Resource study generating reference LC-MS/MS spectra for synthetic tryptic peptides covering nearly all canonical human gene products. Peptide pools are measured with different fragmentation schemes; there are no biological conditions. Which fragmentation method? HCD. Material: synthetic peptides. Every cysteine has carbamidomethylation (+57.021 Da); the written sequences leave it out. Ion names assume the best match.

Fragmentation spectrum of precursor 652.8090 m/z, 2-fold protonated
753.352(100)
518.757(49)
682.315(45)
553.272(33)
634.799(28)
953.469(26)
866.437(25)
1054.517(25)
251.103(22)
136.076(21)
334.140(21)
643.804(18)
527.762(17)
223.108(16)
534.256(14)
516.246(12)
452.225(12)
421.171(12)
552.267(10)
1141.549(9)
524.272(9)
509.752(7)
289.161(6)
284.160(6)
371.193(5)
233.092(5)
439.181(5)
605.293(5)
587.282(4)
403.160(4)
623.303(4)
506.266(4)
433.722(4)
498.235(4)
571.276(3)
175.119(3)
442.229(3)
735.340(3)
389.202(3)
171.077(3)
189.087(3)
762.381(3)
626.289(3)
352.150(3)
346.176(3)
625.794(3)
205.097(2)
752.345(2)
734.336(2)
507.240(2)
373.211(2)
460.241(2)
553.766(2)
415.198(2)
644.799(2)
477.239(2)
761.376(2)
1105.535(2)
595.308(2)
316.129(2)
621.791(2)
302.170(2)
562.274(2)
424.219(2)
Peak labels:
imm Y 136.076
internal ST-H2O 171.077
y1 175.119
internal ST 189.087
a2 223.108
b2-H2O 233.092
b2 251.103
internal TSL-H2O 284.160
y2 289.161
internal TSL 302.170
b3-H2O 334.140
b3 352.150
internal TSLA 373.211
internal STSL 389.202
b4-H2O 421.171
y7^2+ 433.722
b4 439.181
y3 452.225
y8^2+ 477.239
y9-H2O^2+ 518.757
a5 524.272
y9^2+ 527.762
b5-H2O 534.256
b5 552.267
y4 553.272
y10-H2O^2+ 562.274
y10^2+ 571.276
a6 595.308
b6-H2O 605.293
b6 623.303
parent-H2O^2+ 643.804
y5 682.315
b7-H2O 734.336
y6-H2O 735.340
b7 752.345
y6 753.352
y7 866.437
y8 953.469
y9 1054.517
y10 1141.549
Peptide matches:
  YSTSLAETYNR [confident]
Formula: C56H85N15O21 | Theoretical neutral mass: 1303.6044 Da | Share of listed intensity explained: 84% | Precursor neutral mass: 1303.603 Da | Stretches of unproven order: none